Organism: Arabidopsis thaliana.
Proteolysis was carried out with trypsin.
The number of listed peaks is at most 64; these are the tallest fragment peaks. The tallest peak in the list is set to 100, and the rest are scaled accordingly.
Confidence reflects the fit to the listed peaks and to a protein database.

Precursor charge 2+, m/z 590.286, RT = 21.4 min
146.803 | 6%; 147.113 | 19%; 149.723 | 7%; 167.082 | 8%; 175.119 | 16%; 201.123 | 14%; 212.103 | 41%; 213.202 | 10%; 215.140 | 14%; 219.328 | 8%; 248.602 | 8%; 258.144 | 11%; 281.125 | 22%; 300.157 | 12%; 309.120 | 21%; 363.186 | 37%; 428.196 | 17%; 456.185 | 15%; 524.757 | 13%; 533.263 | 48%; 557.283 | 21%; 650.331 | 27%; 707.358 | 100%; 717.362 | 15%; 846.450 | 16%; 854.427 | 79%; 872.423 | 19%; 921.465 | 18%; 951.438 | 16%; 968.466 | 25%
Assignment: GGPNFGSTVSEK - firm, 99%
Calculated mass: 1178.5568 Da
Intensity explained: 68%
Bond coverage: 7 of 11
Organism: Arabidopsis thaliana
Order not fixed by the main ion series: S7-V9, S10-E11
Labelled peaks: y1 at 147.113; int TV at 201.123; b3 at 212.103; y2-H2O at 258.144; b4-NH3 at 309.120; y3 at 363.186; b5-NH3 at 456.185; y10-NH3++ at 524.757; y10++ at 533.263; y6 at 650.331; y7 at 707.358; y8 at 854.427; y9-NH3 at 951.438; y9 at 968.466